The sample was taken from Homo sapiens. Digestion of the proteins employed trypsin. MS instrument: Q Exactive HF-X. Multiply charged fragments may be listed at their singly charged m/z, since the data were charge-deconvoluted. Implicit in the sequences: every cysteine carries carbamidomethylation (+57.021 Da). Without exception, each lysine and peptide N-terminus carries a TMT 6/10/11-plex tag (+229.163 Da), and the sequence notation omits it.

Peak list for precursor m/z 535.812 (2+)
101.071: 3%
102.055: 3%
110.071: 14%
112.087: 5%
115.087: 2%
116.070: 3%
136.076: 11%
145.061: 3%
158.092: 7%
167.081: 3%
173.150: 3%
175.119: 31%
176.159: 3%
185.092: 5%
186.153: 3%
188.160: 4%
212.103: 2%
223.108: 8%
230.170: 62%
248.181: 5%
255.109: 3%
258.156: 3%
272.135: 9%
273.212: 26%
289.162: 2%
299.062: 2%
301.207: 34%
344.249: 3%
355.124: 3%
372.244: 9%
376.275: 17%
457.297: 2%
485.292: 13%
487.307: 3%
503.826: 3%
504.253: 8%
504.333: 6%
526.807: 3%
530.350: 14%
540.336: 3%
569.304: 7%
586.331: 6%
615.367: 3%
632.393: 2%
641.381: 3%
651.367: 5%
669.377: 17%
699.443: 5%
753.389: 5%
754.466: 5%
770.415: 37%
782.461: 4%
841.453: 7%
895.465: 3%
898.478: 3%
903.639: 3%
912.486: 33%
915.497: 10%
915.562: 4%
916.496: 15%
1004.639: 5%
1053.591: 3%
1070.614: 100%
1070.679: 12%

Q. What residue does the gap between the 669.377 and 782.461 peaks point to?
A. Observed 113.084, residue mass 113.084, matched to leucine or isoleucine (L/I).

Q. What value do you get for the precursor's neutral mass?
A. In daltons, 1069.609, from (m/z − 1.00728) × 2.

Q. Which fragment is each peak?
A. 175.119 y1 +R; 289.162 y2 +N; 586.331 y5 +PSI; 770.415 y7 +PS; 301.207 b1 +A; 485.292 b3 +PS; 669.377 b5 +PS; 782.461 b6 +I; 158.092 y1-NH3; 272.135 y2-NH3; 569.304 y5-NH3; 753.389 y7-NH3; 651.367 b5-H2O; 273.212 a1; 457.297 a3; 641.381 a5; 754.466 a6; 526.807 parent-H2O 2+; 1070.614 parent; 112.087 immonium R-NH3; 230.170 cleaved tag

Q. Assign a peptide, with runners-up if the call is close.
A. APSPSINR
Estimated confidence: highly likely
Other contenders: n/a

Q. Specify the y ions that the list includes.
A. y1, y2, y5 and y7.

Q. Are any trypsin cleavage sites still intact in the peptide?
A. Zero.

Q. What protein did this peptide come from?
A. Rab5 GDP/GTP exchange factor (RABGEF1, Q9UJ41), residues 122 to 129.